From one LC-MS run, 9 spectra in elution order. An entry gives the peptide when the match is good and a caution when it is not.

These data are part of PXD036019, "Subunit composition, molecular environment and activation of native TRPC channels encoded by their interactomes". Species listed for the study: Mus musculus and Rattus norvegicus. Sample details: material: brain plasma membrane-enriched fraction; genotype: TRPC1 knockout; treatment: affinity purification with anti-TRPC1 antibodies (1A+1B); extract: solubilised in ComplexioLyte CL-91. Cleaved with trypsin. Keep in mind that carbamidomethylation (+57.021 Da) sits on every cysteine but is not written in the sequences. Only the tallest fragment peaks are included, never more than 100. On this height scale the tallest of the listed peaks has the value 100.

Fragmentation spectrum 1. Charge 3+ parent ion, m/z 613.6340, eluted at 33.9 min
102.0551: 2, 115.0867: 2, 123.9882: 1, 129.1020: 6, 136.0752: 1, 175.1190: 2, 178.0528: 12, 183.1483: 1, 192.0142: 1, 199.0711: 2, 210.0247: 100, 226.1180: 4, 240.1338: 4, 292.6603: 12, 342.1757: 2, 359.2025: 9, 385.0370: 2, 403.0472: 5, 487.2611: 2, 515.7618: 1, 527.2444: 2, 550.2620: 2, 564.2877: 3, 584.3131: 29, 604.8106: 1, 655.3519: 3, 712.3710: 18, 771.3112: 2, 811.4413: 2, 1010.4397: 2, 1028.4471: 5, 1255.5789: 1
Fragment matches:
175.1190: y1
359.2025: y3
487.2611: y4
584.3131: y5
292.6603: y5 2+
655.3519: y6
712.3710: y7
811.4413: y8
1028.4471: b10
1255.5789: b13
342.1757: y3-NH3
240.1338: b2-H2O
1010.4397: b10-H2O
102.0551: a1
226.1180: internal GAP
527.2444: internal PLSGGD
Matches:
- EKPLSGGDS[+27.9949]EVGAPQPSR	very weak, 15%
- EKPLS[+27.9949]GGDSEVGAPQPSR	very weak, 15%
- [+27.9949]-EKPLSGGDSEVGAPQPSR	very weak, 5%
- anything else	moderate, 65%
These differ only in where the modification sits.

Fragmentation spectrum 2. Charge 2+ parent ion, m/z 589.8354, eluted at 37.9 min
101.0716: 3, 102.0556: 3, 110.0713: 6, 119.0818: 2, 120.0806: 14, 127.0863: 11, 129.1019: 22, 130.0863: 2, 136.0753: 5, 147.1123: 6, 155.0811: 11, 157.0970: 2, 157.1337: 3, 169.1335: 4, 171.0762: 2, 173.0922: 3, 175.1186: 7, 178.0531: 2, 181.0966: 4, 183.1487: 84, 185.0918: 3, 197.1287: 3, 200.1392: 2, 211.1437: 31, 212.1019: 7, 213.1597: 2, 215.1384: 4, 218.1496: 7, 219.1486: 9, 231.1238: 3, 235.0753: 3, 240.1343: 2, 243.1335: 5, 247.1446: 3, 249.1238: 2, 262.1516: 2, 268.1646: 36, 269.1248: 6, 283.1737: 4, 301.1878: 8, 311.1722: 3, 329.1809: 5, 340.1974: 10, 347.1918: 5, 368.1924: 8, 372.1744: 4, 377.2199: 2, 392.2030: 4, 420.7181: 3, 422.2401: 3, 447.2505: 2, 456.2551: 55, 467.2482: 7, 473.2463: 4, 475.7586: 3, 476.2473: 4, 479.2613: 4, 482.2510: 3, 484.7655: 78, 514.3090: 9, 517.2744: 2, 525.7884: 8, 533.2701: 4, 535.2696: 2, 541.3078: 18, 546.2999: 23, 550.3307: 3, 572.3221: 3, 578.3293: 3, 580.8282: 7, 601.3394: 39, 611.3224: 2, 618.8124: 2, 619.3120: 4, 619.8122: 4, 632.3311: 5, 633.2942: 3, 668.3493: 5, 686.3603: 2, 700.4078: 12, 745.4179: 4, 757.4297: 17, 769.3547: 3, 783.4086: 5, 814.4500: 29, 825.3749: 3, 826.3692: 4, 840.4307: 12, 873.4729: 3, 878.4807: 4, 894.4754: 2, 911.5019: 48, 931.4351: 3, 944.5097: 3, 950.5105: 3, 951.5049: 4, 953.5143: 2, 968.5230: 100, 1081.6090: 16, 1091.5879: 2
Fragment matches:
147.1123: y1
301.1878: y3
514.3090: y5
601.3394: y6
700.4078: y7
757.4297: y8
814.4500: y9
911.5019: y10
456.2551: y10 2+
968.5230: y11
484.7655: y11 2+
1081.6090: y12
541.3078: y12 2+
211.1437: b2
268.1646: b3
422.2401: b5
479.2613: b6
578.3293: b7
878.4807: b10
129.1019: y1-H2O
130.0863: y1-NH3
283.1737: y3-H2O
894.4754: y10-NH3
447.2505: y10-H2O 2+
950.5105: y11-H2O
951.5049: y11-NH3
475.7586: y11-H2O 2+
476.2473: y11-NH3 2+
183.1487: a2
550.3307: a7
580.8282: precursor-H2O 2+
127.0863: internal GP-CO
155.0811: internal GP
157.0970: internal GV
212.1019: internal GPG
269.1248: internal GPGG
311.1722: internal PGGV
Matches:
- PLGPGGVSGRPGK	very strong, 99%
Calculated mass: 1177.6568 Da
Share of listed intensity explained: 72%

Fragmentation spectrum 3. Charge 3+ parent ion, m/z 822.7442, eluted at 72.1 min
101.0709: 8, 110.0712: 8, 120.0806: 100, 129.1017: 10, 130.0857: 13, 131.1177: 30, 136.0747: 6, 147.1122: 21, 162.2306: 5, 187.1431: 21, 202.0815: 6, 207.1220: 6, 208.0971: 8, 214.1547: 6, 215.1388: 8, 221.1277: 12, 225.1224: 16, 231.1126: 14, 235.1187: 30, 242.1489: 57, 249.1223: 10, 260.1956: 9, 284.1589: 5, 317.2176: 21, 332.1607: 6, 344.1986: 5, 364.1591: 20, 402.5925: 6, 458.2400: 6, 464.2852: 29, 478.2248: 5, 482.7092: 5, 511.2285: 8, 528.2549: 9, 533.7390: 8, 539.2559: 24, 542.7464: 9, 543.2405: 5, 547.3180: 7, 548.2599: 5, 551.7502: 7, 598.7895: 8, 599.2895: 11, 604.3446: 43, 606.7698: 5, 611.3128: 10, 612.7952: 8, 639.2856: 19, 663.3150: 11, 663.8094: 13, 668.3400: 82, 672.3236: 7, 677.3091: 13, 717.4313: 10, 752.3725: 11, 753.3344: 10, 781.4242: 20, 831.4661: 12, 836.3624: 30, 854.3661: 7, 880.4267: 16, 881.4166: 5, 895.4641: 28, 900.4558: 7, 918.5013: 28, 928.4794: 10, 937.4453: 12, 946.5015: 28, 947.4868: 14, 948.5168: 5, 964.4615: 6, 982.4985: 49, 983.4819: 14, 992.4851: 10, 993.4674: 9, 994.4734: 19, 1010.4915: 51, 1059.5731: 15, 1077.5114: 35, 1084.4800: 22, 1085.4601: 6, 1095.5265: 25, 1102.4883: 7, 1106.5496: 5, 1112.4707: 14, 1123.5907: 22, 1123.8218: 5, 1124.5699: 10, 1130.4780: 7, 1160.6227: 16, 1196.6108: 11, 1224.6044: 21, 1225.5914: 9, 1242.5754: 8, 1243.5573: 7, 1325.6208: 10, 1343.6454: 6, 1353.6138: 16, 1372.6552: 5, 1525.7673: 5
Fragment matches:
147.1122: y1
260.1956: y2
317.2176: y3
464.2852: y4
611.3128: y5
668.3400: y6
781.4242: y7
895.4641: y8
1010.4915: y9
1123.5907: y10
1224.6044: y11
242.1489: b2
752.3725: b6
880.4267: b7
937.4453: b8
994.4734: b9
1095.5265: b10
548.2599: b10 2+
1242.5754: b11
1343.6454: b12
672.3236: b12 2+
129.1017: y1-H2O
130.0857: y1-NH3
547.3180: y5-CH4SO
604.3446: y6-CH4SO
717.4313: y7-CH4SO
831.4661: y8-CH4SO
946.5015: y9-CH4SO
992.4851: y9-H2O
993.4674: y9-NH3
1059.5731: y10-CH4SO
1106.5496: y10-NH3
1160.6227: y11-CH4SO
225.1224: b2-NH3
458.2400: b4-H2O
1077.5114: b10-H2O
539.2559: b10-H2O 2+
1325.6208: b12-H2O
663.3150: b12-H2O 2+
663.8094: b12-NH3 2+
214.1547: a2
187.1431: internal TI-CO
207.1220: internal PH-CO
215.1388: internal TI
221.1277: internal TF-CO
231.1126: internal TF-H2O
235.1187: internal PH
249.1223: internal TF
364.1591: internal PHE
511.2285: internal PHEF
639.2856: internal PHEFQ
101.0709: immonium Q
110.0712: immonium H
120.0806: immonium F
881.4166: b7 13C
1225.5914: y11 13C
Matches:
- LQPHEFQGGTFTIS[+27.9949]NLGM[+15.9949]FGIK	strong, 90%
Calculated mass: 2465.2049 Da
Share of listed intensity explained: 69%

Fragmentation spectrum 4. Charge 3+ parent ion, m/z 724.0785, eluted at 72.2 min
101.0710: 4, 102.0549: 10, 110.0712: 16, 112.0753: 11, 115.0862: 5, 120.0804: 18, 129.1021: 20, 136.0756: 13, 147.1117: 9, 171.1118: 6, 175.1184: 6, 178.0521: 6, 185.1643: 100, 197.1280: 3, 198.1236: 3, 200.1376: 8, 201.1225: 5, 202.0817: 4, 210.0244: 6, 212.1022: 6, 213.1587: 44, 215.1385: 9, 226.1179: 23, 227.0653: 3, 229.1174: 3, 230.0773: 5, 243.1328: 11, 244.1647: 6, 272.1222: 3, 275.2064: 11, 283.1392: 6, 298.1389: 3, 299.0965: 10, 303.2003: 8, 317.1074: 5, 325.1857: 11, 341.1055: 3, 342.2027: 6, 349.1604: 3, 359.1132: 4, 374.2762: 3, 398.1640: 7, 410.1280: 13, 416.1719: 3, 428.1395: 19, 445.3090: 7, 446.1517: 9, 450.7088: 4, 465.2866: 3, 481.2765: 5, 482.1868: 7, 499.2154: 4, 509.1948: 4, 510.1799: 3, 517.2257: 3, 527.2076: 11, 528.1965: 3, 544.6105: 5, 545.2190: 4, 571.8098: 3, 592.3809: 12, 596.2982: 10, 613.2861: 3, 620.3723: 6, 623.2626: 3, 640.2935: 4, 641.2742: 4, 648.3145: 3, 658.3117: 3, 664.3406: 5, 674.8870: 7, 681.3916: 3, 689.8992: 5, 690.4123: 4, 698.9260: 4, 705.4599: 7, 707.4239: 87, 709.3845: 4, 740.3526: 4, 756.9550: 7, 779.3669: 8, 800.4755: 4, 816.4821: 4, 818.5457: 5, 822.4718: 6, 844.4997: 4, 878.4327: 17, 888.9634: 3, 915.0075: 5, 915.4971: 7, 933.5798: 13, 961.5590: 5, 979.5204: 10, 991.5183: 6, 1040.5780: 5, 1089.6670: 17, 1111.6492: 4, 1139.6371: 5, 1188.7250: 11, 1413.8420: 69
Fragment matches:
147.1117: y1
275.2064: y2
374.2762: y3
445.3090: y4
592.3809: y5
705.4599: y6
818.5457: y7
933.5798: y8
1089.6670: y9
1188.7250: y10
1413.8420: y12
707.4239: y12 2+
756.9550: y13 2+
800.4755: y14 2+
915.0075: y16 2+
979.5204: y17 2+
213.1587: b2
342.2027: b3
658.3117: b6
129.1021: y1-H2O
640.2935: b6-H2O
641.2742: b6-NH3
740.3526: b7-NH3
185.1643: a2
171.1118: internal AV
197.1280: internal VP
198.1236: internal PQ-CO
201.1225: internal DI-CO
202.0817: internal NS
215.1385: internal LE-CO
226.1179: internal PQ
229.1174: internal DI
230.0773: internal DN
243.1328: internal LE
272.1222: internal K[+27.9949]D
299.0965: internal DNS-H2O
317.1074: internal DNS
325.1857: internal VPQ
341.1055: internal EDN-H2O
359.1132: internal EDN
416.1719: internal DNSV
446.1517: internal EDNS
481.2765: internal PQVK[+27.9949]
596.2982: internal PQVK[+27.9949]D
709.3845: internal PQVK[+27.9949]DI
101.0710: immonium Q
102.0549: immonium E
120.0804: immonium F
915.4971: y16 2+ 13C
Matches:
- VLEDNSVPQVK[+27.9949]DIIFAVKK	strong, 85%
- anything else	very weak, 15%
Calculated mass: 2169.2045 Da
Share of listed intensity explained: 67%

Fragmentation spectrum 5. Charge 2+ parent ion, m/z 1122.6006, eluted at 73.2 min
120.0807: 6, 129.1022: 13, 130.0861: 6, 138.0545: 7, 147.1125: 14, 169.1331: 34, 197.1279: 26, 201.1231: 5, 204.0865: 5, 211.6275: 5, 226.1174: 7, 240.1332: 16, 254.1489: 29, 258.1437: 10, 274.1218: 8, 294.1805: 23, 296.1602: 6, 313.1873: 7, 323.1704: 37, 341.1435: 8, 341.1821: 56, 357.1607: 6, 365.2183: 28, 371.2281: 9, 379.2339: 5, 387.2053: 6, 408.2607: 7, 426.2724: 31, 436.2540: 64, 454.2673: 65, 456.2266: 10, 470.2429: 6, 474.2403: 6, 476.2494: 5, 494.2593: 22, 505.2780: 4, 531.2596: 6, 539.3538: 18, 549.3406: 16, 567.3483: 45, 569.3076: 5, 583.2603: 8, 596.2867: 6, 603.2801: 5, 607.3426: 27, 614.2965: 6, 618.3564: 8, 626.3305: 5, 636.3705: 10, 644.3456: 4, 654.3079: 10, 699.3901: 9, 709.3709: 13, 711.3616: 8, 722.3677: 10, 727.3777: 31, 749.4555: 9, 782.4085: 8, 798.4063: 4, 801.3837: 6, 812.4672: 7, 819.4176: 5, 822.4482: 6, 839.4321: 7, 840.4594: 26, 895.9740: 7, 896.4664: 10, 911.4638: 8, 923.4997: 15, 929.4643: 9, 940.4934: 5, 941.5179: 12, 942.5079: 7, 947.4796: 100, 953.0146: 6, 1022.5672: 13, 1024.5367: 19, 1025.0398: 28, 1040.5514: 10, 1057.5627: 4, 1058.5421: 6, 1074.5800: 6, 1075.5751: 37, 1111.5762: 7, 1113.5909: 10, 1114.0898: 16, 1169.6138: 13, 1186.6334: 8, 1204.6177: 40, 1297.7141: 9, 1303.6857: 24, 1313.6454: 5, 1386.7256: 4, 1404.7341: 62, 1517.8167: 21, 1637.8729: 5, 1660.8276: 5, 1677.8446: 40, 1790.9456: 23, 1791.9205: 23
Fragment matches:
147.1125: y1
294.1805: y2
365.2183: y3
494.2593: y4
607.3426: y5
722.3677: y6
947.4796: y8
1075.5751: y9
1204.6177: y10
1303.6857: y11
1404.7341: y12
1517.8167: y13
1677.8446: y14
839.4321: y14 2+
1790.9456: y15
895.9740: y15 2+
1024.5367: y18 2+
197.1279: b2
254.1489: b3
341.1821: b4
454.2673: b5
567.3483: b6
727.3777: b7
840.4594: b8
941.5179: b9
1169.6138: b11
1297.7141: b12
940.4934: b17 2+
129.1022: y1-H2O
130.0861: y1-NH3
476.2494: y4-H2O
929.4643: y8-H2O
1057.5627: y9-H2O
1058.5421: y9-NH3
1386.7256: y12-H2O
1660.8276: y14-NH3
323.1704: b4-H2O
436.2540: b5-H2O
549.3406: b6-H2O
709.3709: b7-H2O
822.4482: b8-H2O
923.4997: b9-H2O
1022.5672: b10-H2O
169.1331: a2
313.1873: a4
426.2724: a5
539.3538: a6
699.3901: a7
812.4672: a8
1113.5909: precursor-H2O 2+
1114.0898: precursor-NH3 2+
201.1231: internal SI
226.1174: internal PQ
240.1332: internal EK-H2O
258.1437: internal EK
274.1218: internal IC
341.1435: internal PQD
371.2281: internal GSII
387.2053: internal IIC
474.2403: internal SIIC
654.3079: internal PQDIEA
120.0807: immonium F
896.4664: y15 2+ 13C
942.5079: b9 13C
1025.0398: y18 2+ 13C
1791.9205: y15 13C
Matches:
- PVGSIICITVEKPQDIEAFK	very strong, 99%
Calculated mass: 2243.1872 Da
Share of listed intensity explained: 86%

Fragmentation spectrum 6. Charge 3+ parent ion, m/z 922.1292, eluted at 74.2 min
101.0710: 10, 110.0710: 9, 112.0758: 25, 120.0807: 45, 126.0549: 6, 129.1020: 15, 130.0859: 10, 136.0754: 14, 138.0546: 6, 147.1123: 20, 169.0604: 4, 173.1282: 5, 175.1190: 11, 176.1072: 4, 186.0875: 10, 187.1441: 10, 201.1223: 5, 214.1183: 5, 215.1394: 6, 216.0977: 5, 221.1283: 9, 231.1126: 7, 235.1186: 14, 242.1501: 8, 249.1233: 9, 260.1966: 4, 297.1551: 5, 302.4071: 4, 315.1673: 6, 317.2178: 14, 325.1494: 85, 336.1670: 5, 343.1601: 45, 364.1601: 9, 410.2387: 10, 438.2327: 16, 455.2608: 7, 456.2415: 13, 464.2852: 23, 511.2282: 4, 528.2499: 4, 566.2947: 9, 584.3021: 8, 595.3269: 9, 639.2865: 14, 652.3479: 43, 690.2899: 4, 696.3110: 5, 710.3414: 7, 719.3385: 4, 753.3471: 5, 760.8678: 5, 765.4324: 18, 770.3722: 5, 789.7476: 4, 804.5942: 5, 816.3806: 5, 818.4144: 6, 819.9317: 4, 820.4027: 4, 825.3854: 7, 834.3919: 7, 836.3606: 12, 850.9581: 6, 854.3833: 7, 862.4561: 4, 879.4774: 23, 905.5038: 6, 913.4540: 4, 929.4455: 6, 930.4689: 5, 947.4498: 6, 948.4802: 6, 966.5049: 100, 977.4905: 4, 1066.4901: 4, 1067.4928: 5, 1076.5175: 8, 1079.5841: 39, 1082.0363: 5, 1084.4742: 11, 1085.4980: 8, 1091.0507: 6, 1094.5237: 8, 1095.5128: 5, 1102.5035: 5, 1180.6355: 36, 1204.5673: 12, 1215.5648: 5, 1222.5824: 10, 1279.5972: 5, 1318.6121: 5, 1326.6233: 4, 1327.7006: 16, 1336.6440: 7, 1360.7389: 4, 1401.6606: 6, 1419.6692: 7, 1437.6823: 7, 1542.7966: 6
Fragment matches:
147.1123: y1
260.1966: y2
317.2178: y3
464.2852: y4
595.3269: y5
652.3479: y6
765.4324: y7
879.4774: y8
966.5049: y9
1079.5841: y10
1180.6355: y11
1327.7006: y12
1542.7966: y15
1091.0507: y20 2+
343.1601: b3
456.2415: b4
584.3021: b5
818.4144: b7
947.4498: b8
1094.5237: b9
1222.5824: b10
1279.5972: b11
1437.6823: b13
719.3385: b13 2+
129.1020: y1-H2O
130.0859: y1-NH3
862.4561: y8-NH3
1082.0363: y20-H2O 2+
169.0604: b2-H2O
325.1494: b3-H2O
438.2327: b4-H2O
566.2947: b5-H2O
929.4455: b8-H2O
1076.5175: b9-H2O
1204.5673: b10-H2O
1318.6121: b12-H2O
1419.6692: b13-H2O
710.3414: b13-H2O 2+
834.3919: b15-H2O 2+
1215.5648: b22-H2O 2+
315.1673: a3
173.1282: internal IS-CO
186.0875: internal QG
187.1441: internal TI-CO
201.1223: internal IS
214.1183: internal GK[+27.9949]
215.1394: internal TI
216.0977: internal GGT
221.1283: internal TF-CO
231.1126: internal TF-H2O
235.1186: internal PH
242.1501: internal LQ
249.1233: internal TF
364.1601: internal PHE
455.2608: internal GK[+27.9949]LQ
511.2282: internal PHEF
639.2865: internal PHEFQ
696.3110: internal PHEFQG
101.0710: immonium Q
110.0710: immonium H
120.0807: immonium F
1095.5128: b9 13C
Matches:
- EGK[+27.9949]LQPHEFQGGTFTISNLGMFGIK	strong, 90%
Calculated mass: 2763.3690 Da
Share of listed intensity explained: 78%

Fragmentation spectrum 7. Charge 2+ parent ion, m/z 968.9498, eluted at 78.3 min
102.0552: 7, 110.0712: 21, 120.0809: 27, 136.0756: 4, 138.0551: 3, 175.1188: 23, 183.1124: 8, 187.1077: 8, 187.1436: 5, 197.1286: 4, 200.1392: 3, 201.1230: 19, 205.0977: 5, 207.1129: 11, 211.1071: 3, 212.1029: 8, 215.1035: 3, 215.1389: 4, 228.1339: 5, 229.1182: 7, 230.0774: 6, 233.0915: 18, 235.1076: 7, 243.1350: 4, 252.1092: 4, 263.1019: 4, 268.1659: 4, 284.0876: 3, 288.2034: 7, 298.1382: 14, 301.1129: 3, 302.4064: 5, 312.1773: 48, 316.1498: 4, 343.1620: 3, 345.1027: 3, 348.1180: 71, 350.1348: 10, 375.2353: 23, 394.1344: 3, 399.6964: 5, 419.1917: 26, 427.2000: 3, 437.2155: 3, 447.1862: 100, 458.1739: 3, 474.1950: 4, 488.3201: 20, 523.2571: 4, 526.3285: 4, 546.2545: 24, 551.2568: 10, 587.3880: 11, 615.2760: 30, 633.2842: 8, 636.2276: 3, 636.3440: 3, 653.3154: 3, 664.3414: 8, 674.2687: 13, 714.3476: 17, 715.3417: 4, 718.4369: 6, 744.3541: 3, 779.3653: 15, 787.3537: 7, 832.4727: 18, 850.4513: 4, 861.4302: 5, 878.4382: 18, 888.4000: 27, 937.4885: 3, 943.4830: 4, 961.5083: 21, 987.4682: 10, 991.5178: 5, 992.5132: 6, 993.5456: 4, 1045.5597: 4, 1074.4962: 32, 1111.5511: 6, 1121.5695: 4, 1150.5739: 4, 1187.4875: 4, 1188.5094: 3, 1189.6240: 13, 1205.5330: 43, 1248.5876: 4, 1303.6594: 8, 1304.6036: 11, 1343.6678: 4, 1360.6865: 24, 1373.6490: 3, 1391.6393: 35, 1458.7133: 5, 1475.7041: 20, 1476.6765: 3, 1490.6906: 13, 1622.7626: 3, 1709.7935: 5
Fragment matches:
175.1188: y1
312.1773: y2
427.2000: y3
674.2687: y5
787.3537: y6
888.4000: y7
987.4682: y8
1074.4962: y9
1205.5330: y10
1304.6036: y11
1391.6393: y12
1490.6906: y13
233.0915: b2
348.1180: b3
447.1862: b4
546.2545: b5
633.2842: b6
1188.5094: y10-NH3
615.2760: b6-H2O
714.3476: b7-H2O
205.0977: a2
419.1917: a4
183.1124: internal VT-H2O
187.1077: internal VS
187.1436: internal TL-CO
197.1286: internal TL-H2O
201.1230: internal VT
215.1035: internal DV
215.1389: internal TL
235.1076: internal FD-CO
263.1019: internal FD
110.0712: immonium H
120.0809: immonium F
715.3417: b7-H2O 13C
Matches:
- [+27.9949]-GFDVVSVMSVTLSCDHR	strong, 90%
Calculated mass: 1935.8819 Da
Share of listed intensity explained: 60%

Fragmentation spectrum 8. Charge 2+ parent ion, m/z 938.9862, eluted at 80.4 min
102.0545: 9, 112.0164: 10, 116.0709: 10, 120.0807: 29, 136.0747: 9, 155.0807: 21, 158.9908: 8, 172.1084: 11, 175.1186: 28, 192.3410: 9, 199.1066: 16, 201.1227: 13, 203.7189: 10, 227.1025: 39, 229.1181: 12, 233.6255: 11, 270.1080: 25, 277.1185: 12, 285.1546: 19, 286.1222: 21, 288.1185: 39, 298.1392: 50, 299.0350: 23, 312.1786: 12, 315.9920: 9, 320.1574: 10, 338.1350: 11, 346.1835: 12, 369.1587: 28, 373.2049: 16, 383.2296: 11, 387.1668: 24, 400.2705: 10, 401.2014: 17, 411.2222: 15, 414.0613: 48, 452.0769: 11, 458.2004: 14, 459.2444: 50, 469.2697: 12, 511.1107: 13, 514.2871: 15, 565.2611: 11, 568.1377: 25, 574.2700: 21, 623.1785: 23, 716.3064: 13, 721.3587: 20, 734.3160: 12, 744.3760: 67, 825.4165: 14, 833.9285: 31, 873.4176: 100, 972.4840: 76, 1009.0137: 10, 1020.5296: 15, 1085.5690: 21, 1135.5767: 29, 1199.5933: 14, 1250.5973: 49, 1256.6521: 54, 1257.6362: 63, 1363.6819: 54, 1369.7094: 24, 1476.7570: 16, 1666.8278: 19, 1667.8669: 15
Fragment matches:
175.1186: y1
346.1835: y3
721.3587: y6
1020.5296: y9
1135.5767: y10
1250.5973: y11
1363.6819: y12
1476.7570: y13
288.1185: b3
401.2014: b4
514.2871: b5
155.0807: b2-H2O
270.1080: b3-H2O
373.2049: a4
120.0807: immonium F
Matches:
- ATDLLLDDSLVS[+27.9949]LFGNR	strong, 85%
- anything else	very weak, 15%
Calculated mass: 1875.9578 Da
Share of listed intensity explained: 25%

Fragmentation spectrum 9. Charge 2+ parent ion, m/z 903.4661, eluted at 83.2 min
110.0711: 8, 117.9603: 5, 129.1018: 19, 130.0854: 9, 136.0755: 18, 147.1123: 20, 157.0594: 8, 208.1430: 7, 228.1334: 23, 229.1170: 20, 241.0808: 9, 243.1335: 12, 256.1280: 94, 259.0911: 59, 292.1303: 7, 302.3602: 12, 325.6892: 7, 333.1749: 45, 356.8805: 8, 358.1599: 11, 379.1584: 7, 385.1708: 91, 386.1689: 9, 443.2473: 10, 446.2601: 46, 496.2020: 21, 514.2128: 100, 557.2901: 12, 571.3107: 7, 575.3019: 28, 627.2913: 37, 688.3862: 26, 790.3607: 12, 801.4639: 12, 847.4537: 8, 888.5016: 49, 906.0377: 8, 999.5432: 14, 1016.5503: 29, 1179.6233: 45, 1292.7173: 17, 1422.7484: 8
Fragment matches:
147.1123: y1
333.1749: y3
446.2601: y4
575.3019: y5
688.3862: y6
801.4639: y7
888.5016: y8
1016.5503: y9
1179.6233: y10
1292.7173: y11
157.0594: b1
256.1280: b2
385.1708: b3
514.2128: b4
627.2913: b5
790.3607: b6
129.1018: y1-H2O
130.0854: y1-NH3
557.2901: y5-H2O
496.2020: b4-H2O
228.1334: a2
229.1170: internal VE
241.0808: internal EE-H2O
243.1335: internal EL
259.0911: internal EE
292.1303: internal YQ
358.1599: internal VEE
379.1584: internal YQS
443.2473: internal SLLE
136.0755: immonium Y
386.1689: b3 13C
Matches:
- [+27.9949]-QVEELYQSLLELGEK	strong, 90%
Calculated mass: 1804.9095 Da
Share of listed intensity explained: 91%